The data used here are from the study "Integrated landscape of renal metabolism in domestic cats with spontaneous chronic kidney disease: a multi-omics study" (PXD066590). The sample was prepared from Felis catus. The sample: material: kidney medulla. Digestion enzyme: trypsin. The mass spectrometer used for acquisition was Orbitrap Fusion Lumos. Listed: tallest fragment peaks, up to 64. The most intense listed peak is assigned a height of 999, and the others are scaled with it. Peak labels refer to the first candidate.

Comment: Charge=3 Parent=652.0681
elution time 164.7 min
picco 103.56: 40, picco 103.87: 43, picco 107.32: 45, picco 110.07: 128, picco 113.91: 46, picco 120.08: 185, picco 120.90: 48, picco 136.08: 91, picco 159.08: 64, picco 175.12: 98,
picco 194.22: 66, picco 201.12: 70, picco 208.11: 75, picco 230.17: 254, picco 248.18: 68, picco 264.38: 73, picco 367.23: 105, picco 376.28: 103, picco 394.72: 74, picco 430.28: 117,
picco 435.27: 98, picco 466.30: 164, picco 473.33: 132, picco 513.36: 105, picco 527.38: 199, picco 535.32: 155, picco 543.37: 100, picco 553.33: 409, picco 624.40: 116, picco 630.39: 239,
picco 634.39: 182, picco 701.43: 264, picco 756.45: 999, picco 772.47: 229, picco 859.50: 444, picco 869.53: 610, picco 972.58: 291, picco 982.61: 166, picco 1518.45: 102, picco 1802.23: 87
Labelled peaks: internal SA 159.08, y1 175.12, internal LS 201.12, cleaved tag 230.17, y4 430.28, b3 513.36, y5 543.37, y6 630.39, y7 701.43, b6 756.45, y8 772.47, y9 859.50, b7 869.53, y10 972.58, b8 982.61
Proposed peptide: (+229.16)-AVLAGDLILSAASIALAR
Match probability: 99%
PTMs: a TMT 6/10/11-plex tag on the N-terminus
Chemical formula: C85[13C]4H157N22[15N]O25
Monoisotopic mass: 1953.1826 Da
Precursor mass error: -0.0 ppm
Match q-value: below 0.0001
Taxon: Felis catus
Neutral mass: 1953.182 Da
Stretches of unproven order: A1-L3, A4-D6, A15-A17